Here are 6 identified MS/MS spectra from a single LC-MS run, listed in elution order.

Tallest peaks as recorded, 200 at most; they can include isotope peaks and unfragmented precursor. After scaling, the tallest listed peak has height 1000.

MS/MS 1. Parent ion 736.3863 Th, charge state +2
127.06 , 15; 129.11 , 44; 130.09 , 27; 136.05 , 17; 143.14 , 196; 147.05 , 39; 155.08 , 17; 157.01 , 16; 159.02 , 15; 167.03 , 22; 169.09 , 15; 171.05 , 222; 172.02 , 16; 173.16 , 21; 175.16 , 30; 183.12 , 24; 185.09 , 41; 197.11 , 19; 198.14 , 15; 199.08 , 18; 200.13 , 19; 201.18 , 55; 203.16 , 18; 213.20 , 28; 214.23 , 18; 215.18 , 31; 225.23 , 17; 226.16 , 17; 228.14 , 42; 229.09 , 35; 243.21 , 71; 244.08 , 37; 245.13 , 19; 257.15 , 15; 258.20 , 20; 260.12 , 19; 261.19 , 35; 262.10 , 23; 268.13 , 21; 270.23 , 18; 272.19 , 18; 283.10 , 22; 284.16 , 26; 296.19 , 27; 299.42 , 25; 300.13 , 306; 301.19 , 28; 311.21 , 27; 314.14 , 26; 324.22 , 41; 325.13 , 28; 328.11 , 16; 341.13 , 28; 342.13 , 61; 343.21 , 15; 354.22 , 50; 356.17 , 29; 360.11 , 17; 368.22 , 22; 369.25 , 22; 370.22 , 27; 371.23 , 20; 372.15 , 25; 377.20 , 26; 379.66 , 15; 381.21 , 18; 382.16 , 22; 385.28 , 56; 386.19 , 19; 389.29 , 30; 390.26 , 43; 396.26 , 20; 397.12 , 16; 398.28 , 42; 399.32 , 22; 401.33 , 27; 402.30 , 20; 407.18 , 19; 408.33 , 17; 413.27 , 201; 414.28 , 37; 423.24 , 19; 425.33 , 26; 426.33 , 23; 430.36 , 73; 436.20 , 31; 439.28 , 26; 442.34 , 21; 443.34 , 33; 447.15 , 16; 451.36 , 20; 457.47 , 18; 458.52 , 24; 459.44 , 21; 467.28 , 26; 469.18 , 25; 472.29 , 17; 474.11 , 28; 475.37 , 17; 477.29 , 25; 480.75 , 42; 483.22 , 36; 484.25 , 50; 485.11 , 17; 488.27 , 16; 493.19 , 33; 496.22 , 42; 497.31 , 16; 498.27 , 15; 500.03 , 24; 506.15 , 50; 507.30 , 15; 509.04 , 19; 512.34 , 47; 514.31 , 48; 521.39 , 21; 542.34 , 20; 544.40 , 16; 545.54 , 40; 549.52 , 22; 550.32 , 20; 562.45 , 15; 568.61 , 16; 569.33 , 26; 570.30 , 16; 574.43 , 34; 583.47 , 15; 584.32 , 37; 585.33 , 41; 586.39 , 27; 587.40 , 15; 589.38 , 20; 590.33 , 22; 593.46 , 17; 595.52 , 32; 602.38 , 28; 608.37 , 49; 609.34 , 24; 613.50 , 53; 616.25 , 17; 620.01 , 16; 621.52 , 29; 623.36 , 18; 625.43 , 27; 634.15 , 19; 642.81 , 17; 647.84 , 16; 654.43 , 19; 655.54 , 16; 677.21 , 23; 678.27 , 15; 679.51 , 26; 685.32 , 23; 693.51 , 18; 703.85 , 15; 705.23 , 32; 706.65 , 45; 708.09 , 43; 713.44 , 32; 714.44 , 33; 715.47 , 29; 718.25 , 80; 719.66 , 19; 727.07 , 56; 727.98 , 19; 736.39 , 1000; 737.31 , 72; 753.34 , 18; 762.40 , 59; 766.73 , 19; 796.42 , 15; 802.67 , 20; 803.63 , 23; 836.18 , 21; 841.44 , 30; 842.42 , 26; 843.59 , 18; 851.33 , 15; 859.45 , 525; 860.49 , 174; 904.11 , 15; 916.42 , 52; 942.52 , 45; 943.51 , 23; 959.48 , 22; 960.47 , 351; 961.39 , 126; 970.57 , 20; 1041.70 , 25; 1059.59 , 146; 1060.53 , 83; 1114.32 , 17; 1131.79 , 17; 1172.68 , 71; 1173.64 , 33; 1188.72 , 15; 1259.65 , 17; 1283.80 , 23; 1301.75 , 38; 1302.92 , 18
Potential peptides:
1) AVELVTPGAQETEK - very high, 99%
Modified residues: none
Error: +1.0 ppm
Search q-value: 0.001
Specificity: one end was not made by the enzyme
Explained peaks:
m/z 129.11: y1-H2O
m/z 143.14: a2
m/z 147.05: y1
m/z 171.05: b2
m/z 258.20: y2-H2O
m/z 272.19: a3
m/z 300.13: b3
m/z 377.20: y3
m/z 385.28: a4
m/z 413.27: b4
m/z 414.28: b4 isotope
m/z 430.36: y8++
m/z 480.75: y9++
m/z 484.25: a5
m/z 488.27: y4-H2O
m/z 506.15: y4
m/z 507.30: y4 isotope
m/z 512.34: b5
m/z 613.50: b6
m/z 762.40: y7
m/z 841.44: y8-H2O
m/z 859.45: y8
m/z 860.49: y8 isotope
m/z 942.52: y9-H2O
m/z 960.47: y9
m/z 961.39: y9 isotope
m/z 1059.59: y10
m/z 1060.53: y10 isotope
m/z 1172.68: y11
m/z 1173.64: y11 isotope

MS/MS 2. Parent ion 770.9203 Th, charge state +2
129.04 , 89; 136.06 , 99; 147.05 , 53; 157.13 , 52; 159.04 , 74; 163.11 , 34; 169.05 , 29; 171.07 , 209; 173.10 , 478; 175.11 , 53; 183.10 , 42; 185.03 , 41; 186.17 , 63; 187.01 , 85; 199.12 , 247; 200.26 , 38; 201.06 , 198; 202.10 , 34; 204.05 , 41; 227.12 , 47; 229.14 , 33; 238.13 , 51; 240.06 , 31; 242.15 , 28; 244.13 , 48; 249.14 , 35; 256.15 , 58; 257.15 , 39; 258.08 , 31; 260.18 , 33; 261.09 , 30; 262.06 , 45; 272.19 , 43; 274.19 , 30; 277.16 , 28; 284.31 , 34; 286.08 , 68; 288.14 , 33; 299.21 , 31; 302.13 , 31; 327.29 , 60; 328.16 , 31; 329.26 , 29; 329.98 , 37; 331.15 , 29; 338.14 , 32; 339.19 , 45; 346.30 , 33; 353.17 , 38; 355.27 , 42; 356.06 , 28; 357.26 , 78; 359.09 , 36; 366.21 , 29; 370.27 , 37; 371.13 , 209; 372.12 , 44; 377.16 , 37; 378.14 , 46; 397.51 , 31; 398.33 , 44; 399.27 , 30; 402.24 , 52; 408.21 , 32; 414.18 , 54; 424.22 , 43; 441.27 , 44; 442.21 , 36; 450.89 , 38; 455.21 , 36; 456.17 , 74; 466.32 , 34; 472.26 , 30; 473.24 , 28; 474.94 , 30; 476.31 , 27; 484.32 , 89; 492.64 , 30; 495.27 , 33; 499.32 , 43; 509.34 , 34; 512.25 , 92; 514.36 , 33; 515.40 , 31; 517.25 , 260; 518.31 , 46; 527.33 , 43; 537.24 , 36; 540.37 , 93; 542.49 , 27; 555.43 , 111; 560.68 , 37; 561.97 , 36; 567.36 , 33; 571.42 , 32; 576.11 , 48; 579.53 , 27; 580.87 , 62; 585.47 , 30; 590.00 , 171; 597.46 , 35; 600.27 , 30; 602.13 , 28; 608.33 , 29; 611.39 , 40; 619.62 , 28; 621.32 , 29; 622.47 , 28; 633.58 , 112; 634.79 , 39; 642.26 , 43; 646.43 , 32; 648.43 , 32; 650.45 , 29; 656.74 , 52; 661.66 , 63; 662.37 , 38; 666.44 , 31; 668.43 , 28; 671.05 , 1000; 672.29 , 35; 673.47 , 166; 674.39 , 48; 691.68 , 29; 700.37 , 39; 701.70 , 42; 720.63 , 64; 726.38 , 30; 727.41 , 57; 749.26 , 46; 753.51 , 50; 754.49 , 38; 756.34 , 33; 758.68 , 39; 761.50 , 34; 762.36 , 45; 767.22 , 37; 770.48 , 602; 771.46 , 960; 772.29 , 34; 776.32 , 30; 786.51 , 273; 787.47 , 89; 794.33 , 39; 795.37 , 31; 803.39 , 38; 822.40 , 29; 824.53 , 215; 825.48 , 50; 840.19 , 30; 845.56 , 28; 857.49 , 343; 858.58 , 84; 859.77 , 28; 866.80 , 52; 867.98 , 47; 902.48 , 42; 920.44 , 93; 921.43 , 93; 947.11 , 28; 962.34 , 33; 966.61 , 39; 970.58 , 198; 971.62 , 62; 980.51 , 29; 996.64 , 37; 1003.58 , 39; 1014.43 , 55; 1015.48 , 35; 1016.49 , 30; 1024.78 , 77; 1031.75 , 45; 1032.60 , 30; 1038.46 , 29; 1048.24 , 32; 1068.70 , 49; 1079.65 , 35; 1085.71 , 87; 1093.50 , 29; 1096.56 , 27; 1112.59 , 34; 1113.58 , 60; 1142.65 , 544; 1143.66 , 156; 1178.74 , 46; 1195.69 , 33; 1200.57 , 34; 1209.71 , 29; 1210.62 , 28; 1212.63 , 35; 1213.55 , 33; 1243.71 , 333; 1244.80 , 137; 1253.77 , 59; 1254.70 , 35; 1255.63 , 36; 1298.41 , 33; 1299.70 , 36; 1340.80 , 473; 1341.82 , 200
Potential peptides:
1) TVPTGDLALRPGTVSG - very high, 99%
Modified residues: none
Error: +0.2 ppm
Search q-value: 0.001
Specificity: one end was not made by the enzyme
Explained peaks:
m/z 163.11: y2
m/z 173.10: a2
m/z 183.10: b2-H2O
m/z 201.06: b2
m/z 402.24: y5-H2O
m/z 499.32: y6-H2O
m/z 517.25: y6
m/z 518.31: y6 isotope
m/z 590.00: b12++
m/z 666.44: b7-H2O
m/z 671.05: y14++
m/z 673.47: y7
m/z 674.39: y7 isotope
m/z 786.51: y8
m/z 787.47: y8 isotope
m/z 857.49: y9
m/z 858.58: y9 isotope
m/z 970.58: y10
m/z 971.62: y10 isotope
m/z 1085.71: y11
m/z 1142.65: y12
m/z 1143.66: y12 isotope
m/z 1178.74: b12
m/z 1243.71: y13
m/z 1244.80: y13 isotope
m/z 1340.80: y14
m/z 1341.82: y14 isotope

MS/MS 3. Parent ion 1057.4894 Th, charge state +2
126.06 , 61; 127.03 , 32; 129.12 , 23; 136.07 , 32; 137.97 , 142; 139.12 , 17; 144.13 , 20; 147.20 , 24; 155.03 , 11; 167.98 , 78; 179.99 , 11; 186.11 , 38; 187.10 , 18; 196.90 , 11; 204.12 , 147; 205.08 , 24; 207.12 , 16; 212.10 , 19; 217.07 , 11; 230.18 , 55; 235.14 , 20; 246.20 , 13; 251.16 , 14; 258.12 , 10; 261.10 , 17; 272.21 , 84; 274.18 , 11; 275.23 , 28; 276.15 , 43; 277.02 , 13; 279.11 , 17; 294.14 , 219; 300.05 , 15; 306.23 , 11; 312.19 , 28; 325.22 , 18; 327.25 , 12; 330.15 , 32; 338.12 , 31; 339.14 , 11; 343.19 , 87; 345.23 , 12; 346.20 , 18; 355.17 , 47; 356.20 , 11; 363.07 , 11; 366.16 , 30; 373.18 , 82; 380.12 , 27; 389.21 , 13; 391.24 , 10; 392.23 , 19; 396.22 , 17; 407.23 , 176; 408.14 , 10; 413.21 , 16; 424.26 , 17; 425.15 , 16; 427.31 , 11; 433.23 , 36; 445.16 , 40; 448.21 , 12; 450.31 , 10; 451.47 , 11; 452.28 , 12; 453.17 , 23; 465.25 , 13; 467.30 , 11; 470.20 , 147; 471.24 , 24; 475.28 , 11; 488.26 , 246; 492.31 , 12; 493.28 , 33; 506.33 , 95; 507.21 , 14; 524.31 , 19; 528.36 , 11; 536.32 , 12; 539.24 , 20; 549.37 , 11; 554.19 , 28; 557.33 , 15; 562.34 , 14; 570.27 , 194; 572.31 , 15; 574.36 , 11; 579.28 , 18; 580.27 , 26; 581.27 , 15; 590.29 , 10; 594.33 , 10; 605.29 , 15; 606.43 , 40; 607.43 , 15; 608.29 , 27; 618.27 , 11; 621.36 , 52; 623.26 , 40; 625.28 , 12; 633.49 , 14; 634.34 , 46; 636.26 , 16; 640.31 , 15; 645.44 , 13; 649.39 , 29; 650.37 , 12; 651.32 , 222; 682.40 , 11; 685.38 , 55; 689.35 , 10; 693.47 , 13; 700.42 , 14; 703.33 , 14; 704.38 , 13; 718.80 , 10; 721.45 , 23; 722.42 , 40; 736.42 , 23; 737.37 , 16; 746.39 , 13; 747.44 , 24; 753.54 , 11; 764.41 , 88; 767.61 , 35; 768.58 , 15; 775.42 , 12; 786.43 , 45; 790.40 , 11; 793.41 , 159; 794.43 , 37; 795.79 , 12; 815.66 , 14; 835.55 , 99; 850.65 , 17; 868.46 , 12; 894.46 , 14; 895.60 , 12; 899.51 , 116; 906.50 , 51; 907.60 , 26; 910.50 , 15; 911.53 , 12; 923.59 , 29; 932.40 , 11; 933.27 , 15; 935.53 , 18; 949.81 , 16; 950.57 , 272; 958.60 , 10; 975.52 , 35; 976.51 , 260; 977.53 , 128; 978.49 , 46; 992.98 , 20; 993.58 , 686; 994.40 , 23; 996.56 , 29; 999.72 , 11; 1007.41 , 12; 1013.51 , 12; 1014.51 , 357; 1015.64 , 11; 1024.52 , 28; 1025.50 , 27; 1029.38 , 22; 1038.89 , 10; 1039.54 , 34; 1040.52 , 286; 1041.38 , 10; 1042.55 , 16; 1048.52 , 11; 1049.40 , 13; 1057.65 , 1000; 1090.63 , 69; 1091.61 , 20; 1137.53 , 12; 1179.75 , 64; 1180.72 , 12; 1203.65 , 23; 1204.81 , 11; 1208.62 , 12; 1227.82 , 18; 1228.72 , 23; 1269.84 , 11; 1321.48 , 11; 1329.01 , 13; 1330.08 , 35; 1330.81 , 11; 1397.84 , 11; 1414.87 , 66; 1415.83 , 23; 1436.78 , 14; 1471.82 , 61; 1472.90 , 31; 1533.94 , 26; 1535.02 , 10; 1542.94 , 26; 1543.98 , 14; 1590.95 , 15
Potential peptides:
1) SFCSM(ox)AGPNLIAIGSSESAQK - high, 90%
Modified residues: oxidation on M5
Error: -8.4 ppm
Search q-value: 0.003
Explained peaks:
m/z 129.12: y1-H2O
m/z 147.20: y1
m/z 207.12: a2
m/z 235.14: b2
m/z 275.23: y2
m/z 338.12: b3
m/z 346.20: y3
m/z 407.23: b4-H2O
m/z 408.14: b4-H2O isotope
m/z 433.23: y4
m/z 554.19: b5-H2O
m/z 562.34: y5
m/z 572.31: b5
m/z 649.39: y6
m/z 650.37: y6 isotope
m/z 700.42: b7
m/z 736.42: y7
m/z 793.41: y8
m/z 794.43: y8 isotope
m/z 894.46: b9-NH3
m/z 906.50: y9
m/z 907.60: y9 isotope
m/z 1024.52: b10
m/z 1090.63: y11
m/z 1091.61: y11 isotope
m/z 1203.65: y12
m/z 1204.81: y12 isotope
m/z 1414.87: y14
m/z 1415.83: y14 isotope
m/z 1471.82: y15
m/z 1472.90: y15 isotope
m/z 1542.94: y16
m/z 1543.98: y16 isotope

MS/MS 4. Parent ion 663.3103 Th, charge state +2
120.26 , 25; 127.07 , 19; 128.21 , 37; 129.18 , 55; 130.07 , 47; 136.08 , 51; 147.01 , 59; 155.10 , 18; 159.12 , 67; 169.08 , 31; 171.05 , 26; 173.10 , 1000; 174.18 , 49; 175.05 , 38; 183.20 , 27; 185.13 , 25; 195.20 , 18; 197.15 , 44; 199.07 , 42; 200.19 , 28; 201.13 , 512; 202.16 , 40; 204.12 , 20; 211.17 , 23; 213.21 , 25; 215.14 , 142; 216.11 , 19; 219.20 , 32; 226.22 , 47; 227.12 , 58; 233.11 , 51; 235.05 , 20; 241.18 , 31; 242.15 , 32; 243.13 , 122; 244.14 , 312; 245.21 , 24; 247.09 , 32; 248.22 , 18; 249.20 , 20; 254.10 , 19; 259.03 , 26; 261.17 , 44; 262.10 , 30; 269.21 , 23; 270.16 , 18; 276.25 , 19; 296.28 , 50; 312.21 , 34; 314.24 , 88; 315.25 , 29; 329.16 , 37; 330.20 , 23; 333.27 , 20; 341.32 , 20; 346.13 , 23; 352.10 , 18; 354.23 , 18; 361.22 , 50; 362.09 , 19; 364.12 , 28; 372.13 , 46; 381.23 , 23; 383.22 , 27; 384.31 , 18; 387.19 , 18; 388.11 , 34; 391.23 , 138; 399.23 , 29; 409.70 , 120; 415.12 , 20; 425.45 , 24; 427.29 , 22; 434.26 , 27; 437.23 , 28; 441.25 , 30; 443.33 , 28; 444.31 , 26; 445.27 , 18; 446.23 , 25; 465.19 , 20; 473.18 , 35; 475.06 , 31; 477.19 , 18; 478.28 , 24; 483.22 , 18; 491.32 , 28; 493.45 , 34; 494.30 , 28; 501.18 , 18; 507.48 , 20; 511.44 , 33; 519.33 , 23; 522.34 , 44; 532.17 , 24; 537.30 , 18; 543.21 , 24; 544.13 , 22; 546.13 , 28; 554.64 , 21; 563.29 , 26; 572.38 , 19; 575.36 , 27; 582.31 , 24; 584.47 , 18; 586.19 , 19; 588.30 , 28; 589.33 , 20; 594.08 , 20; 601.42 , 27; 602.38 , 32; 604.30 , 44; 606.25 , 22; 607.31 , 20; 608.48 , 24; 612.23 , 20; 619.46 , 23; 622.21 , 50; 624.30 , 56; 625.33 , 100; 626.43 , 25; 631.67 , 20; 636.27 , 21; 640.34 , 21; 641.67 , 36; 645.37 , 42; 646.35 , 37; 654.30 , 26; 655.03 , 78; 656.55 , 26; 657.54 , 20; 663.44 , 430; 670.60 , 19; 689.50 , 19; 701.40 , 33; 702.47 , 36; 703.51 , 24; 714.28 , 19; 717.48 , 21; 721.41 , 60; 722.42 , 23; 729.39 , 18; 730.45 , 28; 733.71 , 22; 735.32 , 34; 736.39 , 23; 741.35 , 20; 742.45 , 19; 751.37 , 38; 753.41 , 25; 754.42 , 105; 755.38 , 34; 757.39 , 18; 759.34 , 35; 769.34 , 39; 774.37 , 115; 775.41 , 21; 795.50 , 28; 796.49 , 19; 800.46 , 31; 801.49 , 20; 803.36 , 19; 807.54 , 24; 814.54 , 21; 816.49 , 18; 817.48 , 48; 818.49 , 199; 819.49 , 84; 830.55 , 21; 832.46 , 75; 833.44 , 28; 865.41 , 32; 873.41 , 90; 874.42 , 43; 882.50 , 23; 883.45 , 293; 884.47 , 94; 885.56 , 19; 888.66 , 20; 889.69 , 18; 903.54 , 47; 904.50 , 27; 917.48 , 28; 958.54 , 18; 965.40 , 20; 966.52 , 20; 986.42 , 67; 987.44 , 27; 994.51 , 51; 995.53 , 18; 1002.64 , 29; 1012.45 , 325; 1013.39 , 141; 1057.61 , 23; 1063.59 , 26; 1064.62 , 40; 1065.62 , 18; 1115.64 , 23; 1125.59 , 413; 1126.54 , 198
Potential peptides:
1) SILEEECMFPK - very high, 99%
Modified residues: none
Error: +1.3 ppm
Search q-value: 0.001
Specificity: one end was not made by the enzyme
Explained peaks:
m/z 129.18: y1-H2O
m/z 173.10: a2
m/z 183.20: b2-H2O
m/z 201.13: b2
m/z 226.22: y2-H2O
m/z 244.14: y2
m/z 296.28: b3-H2O
m/z 314.24: b3
m/z 391.23: y3
m/z 443.33: b4
m/z 522.34: y4
m/z 625.33: y5
m/z 626.43: y5 isotope
m/z 701.40: b6
m/z 754.42: y6
m/z 755.38: y6 isotope
m/z 865.41: y7-H2O
m/z 883.45: y7
m/z 884.47: y7 isotope
m/z 1012.45: y8
m/z 1013.39: y8 isotope
m/z 1125.59: y9
m/z 1126.54: y9 isotope

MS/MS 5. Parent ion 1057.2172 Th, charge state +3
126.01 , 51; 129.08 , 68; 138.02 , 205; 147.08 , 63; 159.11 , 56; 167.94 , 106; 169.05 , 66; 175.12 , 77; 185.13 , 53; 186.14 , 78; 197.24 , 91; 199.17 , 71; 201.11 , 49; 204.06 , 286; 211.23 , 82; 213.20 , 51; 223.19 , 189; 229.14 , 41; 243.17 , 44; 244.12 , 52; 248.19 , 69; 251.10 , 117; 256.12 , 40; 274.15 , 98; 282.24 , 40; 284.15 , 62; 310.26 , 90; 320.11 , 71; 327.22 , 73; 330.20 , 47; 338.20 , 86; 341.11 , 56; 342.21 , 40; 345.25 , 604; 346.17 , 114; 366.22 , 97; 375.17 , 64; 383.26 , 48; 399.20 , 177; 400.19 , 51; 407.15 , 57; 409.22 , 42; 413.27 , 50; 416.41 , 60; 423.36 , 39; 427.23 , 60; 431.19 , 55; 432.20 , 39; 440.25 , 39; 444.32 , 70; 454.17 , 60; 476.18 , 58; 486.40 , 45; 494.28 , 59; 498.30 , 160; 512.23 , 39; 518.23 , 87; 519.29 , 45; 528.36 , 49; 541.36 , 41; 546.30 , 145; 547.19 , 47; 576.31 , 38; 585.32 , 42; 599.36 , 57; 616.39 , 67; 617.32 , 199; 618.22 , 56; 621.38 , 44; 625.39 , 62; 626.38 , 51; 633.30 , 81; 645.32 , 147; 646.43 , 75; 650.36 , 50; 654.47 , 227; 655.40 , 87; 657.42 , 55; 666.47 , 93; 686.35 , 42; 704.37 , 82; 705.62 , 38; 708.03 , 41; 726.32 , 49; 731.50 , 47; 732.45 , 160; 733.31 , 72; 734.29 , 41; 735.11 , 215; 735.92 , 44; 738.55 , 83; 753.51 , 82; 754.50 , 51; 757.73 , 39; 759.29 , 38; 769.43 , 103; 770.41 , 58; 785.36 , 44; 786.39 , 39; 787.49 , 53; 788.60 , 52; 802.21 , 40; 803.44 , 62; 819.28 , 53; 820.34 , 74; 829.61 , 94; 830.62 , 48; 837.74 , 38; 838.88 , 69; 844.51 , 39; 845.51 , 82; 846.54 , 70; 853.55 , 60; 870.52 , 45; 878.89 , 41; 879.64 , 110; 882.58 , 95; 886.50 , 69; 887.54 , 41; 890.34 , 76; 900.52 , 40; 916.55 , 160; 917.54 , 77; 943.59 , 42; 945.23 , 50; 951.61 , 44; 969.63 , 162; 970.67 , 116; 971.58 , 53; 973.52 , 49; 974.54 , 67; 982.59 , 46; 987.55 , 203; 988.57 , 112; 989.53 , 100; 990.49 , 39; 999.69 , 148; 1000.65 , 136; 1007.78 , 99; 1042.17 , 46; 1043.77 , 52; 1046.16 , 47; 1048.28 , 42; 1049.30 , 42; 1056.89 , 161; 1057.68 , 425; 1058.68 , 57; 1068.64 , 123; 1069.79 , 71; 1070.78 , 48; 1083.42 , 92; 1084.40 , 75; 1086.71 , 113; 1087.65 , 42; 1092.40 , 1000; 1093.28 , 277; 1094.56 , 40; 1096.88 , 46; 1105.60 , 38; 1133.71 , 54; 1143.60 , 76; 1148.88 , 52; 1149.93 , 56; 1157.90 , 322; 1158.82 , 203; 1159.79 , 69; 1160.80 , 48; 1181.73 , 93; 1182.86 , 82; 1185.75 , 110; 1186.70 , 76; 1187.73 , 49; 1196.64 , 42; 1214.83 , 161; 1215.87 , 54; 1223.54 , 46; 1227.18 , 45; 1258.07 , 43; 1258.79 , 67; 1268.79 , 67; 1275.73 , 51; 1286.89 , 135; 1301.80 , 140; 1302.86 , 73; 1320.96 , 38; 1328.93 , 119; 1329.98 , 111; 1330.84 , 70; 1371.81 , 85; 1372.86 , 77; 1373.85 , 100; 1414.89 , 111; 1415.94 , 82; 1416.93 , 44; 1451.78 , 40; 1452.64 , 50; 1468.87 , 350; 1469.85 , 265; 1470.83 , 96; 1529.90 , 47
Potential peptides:
1) VLPENIYGIGEPCETSDAVLVSEVPLVPTK selected as M+1 - very high, 99%
Modified residues: none
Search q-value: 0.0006
Explained peaks:
m/z 147.08: y1
m/z 213.20: b2
m/z 248.19: y2
m/z 282.24: a3
m/z 310.26: b3
m/z 345.25: y3
m/z 444.32: y4
m/z 654.47: y6
m/z 655.40: y6 isotope
m/z 666.47: b6
m/z 753.51: y7
m/z 754.50: y7 isotope
m/z 829.61: b7
m/z 830.62: b7 isotope
m/z 882.58: y8
m/z 886.50: b8
m/z 887.54: b8 isotope
m/z 951.61: y9-H2O
m/z 969.63: y9
m/z 970.67: y9 isotope
m/z 982.59: b9-NH3
m/z 999.69: b9
m/z 1068.64: y10
m/z 1069.79: y10 isotope
m/z 1181.73: y11
m/z 1182.86: y11 isotope
m/z 1185.75: b11
m/z 1186.70: b11 isotope

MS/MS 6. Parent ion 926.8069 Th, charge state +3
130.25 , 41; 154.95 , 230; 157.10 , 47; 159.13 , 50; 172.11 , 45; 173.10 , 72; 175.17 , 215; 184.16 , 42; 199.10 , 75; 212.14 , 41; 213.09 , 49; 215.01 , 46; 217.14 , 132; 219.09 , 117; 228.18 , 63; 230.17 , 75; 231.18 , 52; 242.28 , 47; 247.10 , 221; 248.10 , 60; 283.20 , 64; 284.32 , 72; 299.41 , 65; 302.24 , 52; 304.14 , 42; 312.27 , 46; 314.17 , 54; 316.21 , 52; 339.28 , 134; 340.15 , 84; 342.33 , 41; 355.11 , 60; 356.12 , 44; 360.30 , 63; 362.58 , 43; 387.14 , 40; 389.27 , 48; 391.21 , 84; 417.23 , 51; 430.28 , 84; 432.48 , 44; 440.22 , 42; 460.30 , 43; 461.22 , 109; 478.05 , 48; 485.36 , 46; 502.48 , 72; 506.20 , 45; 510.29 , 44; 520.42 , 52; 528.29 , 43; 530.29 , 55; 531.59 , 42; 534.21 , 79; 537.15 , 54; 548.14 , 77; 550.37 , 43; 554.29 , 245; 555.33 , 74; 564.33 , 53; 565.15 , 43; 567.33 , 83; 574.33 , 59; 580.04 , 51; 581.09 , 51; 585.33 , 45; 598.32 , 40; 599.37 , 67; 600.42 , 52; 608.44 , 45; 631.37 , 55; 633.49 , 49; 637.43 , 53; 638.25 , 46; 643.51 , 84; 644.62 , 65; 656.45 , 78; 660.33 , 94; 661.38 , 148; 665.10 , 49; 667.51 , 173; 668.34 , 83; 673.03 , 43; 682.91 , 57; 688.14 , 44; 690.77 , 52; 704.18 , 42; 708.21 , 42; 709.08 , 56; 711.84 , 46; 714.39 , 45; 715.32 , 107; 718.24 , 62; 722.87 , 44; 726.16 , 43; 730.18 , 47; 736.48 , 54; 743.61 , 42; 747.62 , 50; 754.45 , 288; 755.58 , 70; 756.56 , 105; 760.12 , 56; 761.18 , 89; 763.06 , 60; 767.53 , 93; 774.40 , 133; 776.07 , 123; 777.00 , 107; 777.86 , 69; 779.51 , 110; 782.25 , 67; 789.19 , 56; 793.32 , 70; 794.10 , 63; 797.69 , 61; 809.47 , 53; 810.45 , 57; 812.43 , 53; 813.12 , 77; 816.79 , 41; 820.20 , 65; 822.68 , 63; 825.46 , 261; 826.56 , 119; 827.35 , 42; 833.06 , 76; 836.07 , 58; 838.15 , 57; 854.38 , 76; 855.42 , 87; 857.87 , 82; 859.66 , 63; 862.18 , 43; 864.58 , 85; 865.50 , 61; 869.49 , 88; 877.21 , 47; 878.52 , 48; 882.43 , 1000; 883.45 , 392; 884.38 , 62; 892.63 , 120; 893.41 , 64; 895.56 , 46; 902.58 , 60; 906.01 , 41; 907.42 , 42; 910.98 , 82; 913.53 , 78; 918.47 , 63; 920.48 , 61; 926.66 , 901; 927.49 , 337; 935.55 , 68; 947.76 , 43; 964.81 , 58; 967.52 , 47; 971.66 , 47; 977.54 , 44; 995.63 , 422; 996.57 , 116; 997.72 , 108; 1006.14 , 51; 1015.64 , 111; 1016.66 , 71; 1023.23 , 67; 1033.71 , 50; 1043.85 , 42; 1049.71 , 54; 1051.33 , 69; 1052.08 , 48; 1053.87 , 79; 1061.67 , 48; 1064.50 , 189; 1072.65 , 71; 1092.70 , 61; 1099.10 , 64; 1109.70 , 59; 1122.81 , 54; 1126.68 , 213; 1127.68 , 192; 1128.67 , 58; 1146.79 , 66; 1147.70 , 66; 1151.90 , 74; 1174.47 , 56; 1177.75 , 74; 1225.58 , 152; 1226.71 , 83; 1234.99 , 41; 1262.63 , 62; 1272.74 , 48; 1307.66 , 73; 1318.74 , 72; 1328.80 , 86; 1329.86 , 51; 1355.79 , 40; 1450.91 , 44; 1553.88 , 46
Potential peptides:
1) FVLTSIIQLMSCLCVMIGASIYTDR selected as M+1 - high, 90%
Modified residues: none
Explained peaks:
m/z 175.17: y1
m/z 219.09: a2
m/z 247.10: b2
m/z 360.30: b3
m/z 391.21: y3
m/z 461.22: b4
m/z 554.29: y4
m/z 555.33: y4 isotope
m/z 643.51: b6-H2O
m/z 661.38: b6
m/z 667.51: y5
m/z 668.34: y5 isotope
m/z 754.45: y6
m/z 755.58: y6 isotope
m/z 756.56: b7-H2O
m/z 774.40: b7
m/z 825.46: y7
m/z 864.58: y8-H2O
m/z 882.43: y8
m/z 883.45: y8 isotope
m/z 902.58: b8
m/z 995.63: y9
m/z 996.57: y9 isotope
m/z 1015.64: b9
m/z 1016.66: b9 isotope
m/z 1126.68: y10
m/z 1127.68: y10 isotope
m/z 1146.79: b10
m/z 1225.58: y11
m/z 1226.71: y11 isotope
m/z 1328.80: y12
m/z 1329.86: y12 isotope

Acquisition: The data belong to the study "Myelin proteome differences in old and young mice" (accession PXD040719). Sample: Mus musculus. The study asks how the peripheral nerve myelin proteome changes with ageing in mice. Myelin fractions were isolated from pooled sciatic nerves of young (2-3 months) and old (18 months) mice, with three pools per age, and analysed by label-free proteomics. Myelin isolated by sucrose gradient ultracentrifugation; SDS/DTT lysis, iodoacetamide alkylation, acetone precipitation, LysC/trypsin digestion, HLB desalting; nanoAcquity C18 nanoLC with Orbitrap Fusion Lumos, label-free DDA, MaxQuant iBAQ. Digestion enzyme: trypsin. Peptides were fragmented with HCD and the spectra were recorded on Orbitrap Fusion Lumos. The fragment scans are low resolution (about ±0.5 m/z).